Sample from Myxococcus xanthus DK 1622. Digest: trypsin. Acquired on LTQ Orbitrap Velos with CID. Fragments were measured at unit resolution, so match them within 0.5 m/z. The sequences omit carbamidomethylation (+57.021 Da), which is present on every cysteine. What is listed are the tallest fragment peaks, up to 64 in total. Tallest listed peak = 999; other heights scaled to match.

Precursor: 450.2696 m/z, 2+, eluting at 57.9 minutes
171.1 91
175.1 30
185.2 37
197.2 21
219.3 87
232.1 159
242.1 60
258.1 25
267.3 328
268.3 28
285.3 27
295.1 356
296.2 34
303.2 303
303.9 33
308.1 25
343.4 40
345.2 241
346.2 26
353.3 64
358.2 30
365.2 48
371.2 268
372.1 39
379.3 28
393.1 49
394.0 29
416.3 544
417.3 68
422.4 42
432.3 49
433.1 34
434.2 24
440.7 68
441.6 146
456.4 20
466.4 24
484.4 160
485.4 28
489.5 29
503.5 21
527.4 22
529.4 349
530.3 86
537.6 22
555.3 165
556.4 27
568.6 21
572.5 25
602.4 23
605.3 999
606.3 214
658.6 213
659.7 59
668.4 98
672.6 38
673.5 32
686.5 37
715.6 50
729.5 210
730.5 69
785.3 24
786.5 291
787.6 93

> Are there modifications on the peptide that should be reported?
No modifications to list.

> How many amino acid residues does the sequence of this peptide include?
9 residues long.

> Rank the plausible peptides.
1. IGAELALGR 99%

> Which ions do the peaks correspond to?
b2 171.1, y1 175.1, y2 232.1, b3 242.1, y3 345.2, b4-H2O 353.3, b4 371.2, b4 isotope 372.1, y4 416.3, y4 isotope 417.3, precursor-H2O^2+ 441.6, a5 456.4, b5 484.4, b5 isotope 485.4, y5 529.4, y5 isotope 530.3, b6 555.3, b6 isotope 556.4, b7 668.4, y7 729.5, y7 isotope 730.5, y8 786.5, y8 isotope 787.6

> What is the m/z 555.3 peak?
The peak at m/z 555.3 is the ion b6, which here means the first 6 residues (IGAELA), charge 1+.

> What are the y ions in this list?
y1, y2, y3, y4, y5, y7 and y8.